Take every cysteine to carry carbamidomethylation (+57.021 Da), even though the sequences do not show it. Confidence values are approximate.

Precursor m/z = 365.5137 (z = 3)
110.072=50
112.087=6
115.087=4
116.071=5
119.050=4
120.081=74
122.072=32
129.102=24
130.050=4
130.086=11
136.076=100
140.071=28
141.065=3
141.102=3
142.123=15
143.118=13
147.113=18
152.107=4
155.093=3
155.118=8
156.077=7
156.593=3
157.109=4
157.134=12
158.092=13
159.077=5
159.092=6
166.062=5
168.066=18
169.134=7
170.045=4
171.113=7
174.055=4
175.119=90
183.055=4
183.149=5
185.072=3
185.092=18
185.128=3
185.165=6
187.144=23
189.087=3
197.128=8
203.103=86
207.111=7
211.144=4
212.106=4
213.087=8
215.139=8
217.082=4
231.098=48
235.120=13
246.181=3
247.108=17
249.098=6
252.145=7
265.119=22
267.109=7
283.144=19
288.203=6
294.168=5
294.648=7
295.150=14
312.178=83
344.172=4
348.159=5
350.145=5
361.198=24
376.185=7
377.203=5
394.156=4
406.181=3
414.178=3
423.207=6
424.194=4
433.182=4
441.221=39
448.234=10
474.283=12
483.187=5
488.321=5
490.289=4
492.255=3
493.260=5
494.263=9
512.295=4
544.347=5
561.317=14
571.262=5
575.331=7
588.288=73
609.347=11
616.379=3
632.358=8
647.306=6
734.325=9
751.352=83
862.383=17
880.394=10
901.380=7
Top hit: ITEYFEHR
Conf.: firm
Mods: none
Chemical formula: C50H71N13O15
Precursor error: +0.0 ppm
Explained intensity: 61%
Bonds covered: 6 of 7
Assignments: immonium H at 110.072; immonium R-NH3 at 112.087; immonium F at 120.081; immonium Y at 136.076; y(2)^2+ at 156.593; y(1)-H2O at 157.109; y(1)-NH3 at 158.092; y(1) at 175.119; a(2) at 187.144; b(2)-H2O at 197.128; internal TE-CO at 203.103; y(3)-H2O^2+ at 212.106; internal TE-H2O at 213.087; b(2) at 215.139; internal TE at 231.098; internal EH-H2O at 249.098; internal EH at 267.109; y(2)-H2O at 294.168; y(4)^2+ at 294.648; y(2)-NH3 at 295.150; y(2) at 312.178; internal FEH at 414.178; y(3)-H2O at 423.207; y(3)-NH3 at 424.194; y(3) at 441.221; y(4)-NH3 at 571.262; y(4) at 588.288; y(5)-NH3 at 734.325; y(5) at 751.352; y(6)-H2O at 862.383; y(6) at 880.394

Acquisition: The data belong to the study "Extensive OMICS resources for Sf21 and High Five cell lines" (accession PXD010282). The study's record names Spodoptera frugiperda and Trichoplusia ni. Experimental condition: strain: Sf21; material: cells; extract: tryptic peptides, high pH reversed-phase prefractionated; method: MaxQuant Andromeda peak list, HCD FTMS. Protease for the digest: trypsin. Fragments with a clear isotope pattern were recalculated as singly charged ions.